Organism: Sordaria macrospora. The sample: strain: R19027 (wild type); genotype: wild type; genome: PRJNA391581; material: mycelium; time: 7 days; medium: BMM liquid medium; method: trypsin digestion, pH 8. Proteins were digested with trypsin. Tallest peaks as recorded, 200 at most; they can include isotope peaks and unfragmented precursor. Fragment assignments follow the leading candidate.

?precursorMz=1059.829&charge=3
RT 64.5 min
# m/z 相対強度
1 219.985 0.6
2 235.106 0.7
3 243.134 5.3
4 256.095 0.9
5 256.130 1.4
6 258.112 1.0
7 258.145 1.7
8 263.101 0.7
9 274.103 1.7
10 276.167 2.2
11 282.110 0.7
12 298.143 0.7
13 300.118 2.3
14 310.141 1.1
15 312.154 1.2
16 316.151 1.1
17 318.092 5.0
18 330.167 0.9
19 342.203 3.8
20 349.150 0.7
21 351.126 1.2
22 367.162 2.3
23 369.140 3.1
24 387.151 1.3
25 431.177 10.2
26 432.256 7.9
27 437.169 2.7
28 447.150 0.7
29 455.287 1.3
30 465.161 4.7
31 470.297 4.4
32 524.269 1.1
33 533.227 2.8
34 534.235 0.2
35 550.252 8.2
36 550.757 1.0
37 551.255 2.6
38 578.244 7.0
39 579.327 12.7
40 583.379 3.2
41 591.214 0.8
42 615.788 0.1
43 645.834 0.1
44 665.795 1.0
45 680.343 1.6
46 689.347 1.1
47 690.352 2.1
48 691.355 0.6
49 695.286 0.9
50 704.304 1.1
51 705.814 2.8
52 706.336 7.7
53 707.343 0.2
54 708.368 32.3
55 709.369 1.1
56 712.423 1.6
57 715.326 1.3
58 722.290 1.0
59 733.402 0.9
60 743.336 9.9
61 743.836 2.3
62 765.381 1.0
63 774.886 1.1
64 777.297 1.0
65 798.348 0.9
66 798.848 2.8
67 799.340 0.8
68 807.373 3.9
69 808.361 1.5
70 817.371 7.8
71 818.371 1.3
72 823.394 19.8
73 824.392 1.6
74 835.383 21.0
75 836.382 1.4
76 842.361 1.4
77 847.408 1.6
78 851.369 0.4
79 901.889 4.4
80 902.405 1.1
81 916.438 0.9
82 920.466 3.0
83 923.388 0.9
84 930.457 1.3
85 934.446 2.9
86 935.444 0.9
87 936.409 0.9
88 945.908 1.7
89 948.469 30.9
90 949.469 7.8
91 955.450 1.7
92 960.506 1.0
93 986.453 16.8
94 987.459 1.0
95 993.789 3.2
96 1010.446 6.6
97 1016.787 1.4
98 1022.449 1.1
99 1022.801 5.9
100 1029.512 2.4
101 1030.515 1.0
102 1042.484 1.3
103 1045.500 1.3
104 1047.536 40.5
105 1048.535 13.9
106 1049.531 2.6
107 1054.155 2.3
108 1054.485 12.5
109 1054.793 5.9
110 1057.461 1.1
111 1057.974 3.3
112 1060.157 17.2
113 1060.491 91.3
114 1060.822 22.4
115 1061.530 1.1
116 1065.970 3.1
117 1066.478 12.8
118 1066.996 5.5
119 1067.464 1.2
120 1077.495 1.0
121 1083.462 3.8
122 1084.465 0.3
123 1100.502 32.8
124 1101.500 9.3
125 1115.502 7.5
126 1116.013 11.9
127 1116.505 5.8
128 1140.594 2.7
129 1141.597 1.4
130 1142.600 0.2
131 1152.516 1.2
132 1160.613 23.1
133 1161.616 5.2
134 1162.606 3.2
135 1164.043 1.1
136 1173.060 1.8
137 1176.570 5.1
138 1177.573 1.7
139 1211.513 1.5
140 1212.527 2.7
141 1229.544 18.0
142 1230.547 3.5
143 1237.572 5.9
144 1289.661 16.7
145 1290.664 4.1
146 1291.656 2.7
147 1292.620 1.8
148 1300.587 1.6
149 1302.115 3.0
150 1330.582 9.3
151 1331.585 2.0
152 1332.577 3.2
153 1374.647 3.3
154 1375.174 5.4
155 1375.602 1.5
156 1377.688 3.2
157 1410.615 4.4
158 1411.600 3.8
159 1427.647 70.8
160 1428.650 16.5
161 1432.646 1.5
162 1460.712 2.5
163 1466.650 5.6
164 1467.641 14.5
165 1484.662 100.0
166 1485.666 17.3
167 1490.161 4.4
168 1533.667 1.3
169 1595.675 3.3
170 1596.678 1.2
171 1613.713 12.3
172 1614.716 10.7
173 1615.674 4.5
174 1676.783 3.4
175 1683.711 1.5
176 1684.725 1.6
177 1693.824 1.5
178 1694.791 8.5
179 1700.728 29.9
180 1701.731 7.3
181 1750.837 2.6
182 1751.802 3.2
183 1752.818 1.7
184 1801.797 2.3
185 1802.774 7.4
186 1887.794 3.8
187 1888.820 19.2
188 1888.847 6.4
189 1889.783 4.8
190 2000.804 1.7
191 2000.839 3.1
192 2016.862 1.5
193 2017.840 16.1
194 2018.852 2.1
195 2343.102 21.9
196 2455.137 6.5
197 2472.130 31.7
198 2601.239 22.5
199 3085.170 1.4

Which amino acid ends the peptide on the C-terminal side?
Lysine (K).

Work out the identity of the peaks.
432.256 y3+ +REK; 579.327 y4+ +F; 708.368 y5+ +E; 823.394 y6+ +D; 986.453 y7+ +Y; 1100.502 y8+ +N; 1229.544 y9+ +E; 1330.582 y10+ +T; 665.795 y10++; 1427.647 y11+ +P; 1484.662 y12+ +G; 1613.713 y13+ +E; 1700.728 y14+ +S; 1801.797 y15+ +T; 1888.820 y16+ +S; 2017.840 y17+ +E; 1065.970 y18++ +I; 1115.502 y19++ +V; 2343.102 y20+ +I; 2472.130 y21+ +E; 316.151 b3+ +LSD; 431.177 b4+ +D; 578.244 b5+ +F; 706.336 b6+ +K; 835.383 b7+ +E; 948.469 b8+ +I; 1047.536 b9+ +V; 524.269 b9++; 1160.613 b10+ +I; 1289.661 b11+ +E; 1693.824 b15+; 847.408 b15++; 1750.837 b16+ +G; 258.145 y2-H2O+; 690.352 y5-H2O+; 1083.462 y8-NH3+; 1211.513 y9-H2O+; 1212.527 y9-NH3+; 1410.615 y11-NH3+; 705.814 y11-NH3++; 1466.650 y12-H2O+; 1467.641 y12-NH3+; 1595.675 y13-H2O+; 798.348 y13-H2O++; 798.848 y13-NH3++; 1683.711 y14-NH3+; 842.361 y14-NH3++; 936.409 y16-NH3++; 2000.839 y17-NH3+; 1057.461 y18-NH3++; 2455.137 y21-NH3+; 298.143 b3-H2O+; 817.371 b7-H2O+; 930.457 b8-H2O+; 1029.512 b9-H2O+; 680.343 b12-NH3++; 1460.712 b13-NH3+; 1676.783 b15-NH3+; 550.252 a5+; 920.466 a8+; 1054.155 precursor-NH3+++; 235.106 internal DF-CO; 243.134 internal EI; 256.095 internal SEG-H2O; 256.130 internal GPT; 263.101 internal DF; 274.103 internal SEG; 312.154 internal IES-H2O; 318.092 internal SDD; 330.167 internal IES; 342.203 internal EIV; 455.287 internal EIVI; 465.161 internal SDDF; 470.297 internal KEIV; 551.255 a5+ M+1; 691.355 y5-H2O+ M+1; 707.343 b6+ M+1; 709.369 y5+ M+1; 818.371 b7-H2O+ M+1; 824.392 y6+ M+1; 836.382 b7+ M+1; 949.469 b8+ M+1; 987.459 y7+ M+1; 1030.515 b9-H2O+ M+1; 1048.535 b9+ M+1; 1049.531 b9+ M+2; 1084.465 y8-NH3+ M+1; 1101.500 y8+ M+1; 1116.013 y19++ M+1; 1116.505 y19++ M+2; 1161.616 b10+ M+1; 1230.547 y9+ M+1; 1290.664 b11+ M+1; 1291.656 b11+ M+2; 1331.585 y10+ M+1; 1428.650 y11+ M+1; 1485.666 y12+ M+1; 1596.678 y13-H2O+ M+1; 1614.716 y13+ M+1; 1684.725 y14-NH3+ M+1; 1701.731 y14+ M+1; 2018.852 y17+ M+1

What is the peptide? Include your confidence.
LSDDFKEIVIESTSEGPTENYDEFREK, probability 99%

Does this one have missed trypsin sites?
Yes, 2; the enzyme did not cut after K6 and R25.

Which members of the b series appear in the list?
b3, b4, b5, b6, b7, b8, b9, b10, b11, b15 and b16.

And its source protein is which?
Cofilin (SMACR_12757, A0A8S9A0L3), residues 12 to 38.

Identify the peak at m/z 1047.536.
What appears at m/z 1047.536 is b9+, namely the first 9 residues (LSDDFKEIV), charge 1+.